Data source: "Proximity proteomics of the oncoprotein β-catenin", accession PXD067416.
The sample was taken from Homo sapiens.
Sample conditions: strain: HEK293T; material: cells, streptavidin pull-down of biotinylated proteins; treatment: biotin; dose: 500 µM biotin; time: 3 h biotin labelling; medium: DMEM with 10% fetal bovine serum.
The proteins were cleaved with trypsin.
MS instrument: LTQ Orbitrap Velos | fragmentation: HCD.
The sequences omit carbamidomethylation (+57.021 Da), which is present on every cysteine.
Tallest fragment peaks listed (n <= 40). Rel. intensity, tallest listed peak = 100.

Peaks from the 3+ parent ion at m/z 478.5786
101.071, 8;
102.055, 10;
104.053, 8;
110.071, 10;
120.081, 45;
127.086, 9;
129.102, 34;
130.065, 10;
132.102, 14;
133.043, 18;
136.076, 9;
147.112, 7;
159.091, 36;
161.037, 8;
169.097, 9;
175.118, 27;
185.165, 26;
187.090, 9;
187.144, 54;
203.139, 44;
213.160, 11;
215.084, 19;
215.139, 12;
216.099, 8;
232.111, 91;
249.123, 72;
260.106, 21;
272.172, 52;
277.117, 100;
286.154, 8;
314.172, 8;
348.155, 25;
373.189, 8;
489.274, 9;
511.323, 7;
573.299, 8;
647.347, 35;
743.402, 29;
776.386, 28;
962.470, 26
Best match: CVLVWEGTAKDR (confidence 99%)
Formula: C62H100N18O19S; Theoretical neutral mass: 1432.7133 Da; Precursor mass error: +0.5 ppm; Backbone bonds with an ion: 7 of 11; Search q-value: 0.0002; Protein match: U4/U6 small nuclear ribonucleoprotein Prp3 (PRPF3, O43395); Organism: Homo sapiens; Residues whose order the peaks leave open: C1-V2, G7-T8, A9-D11
Labelled peaks: 232.111 is a2, 159.091 is W immonium, 647.347 is y6, 776.386 is y7, 175.118 is y1, 962.470 is y8, 260.106 is b2, 133.043 is a1, 102.055 is E immonium, 489.274 is y4, 373.189 is b3, 573.299 is y5-17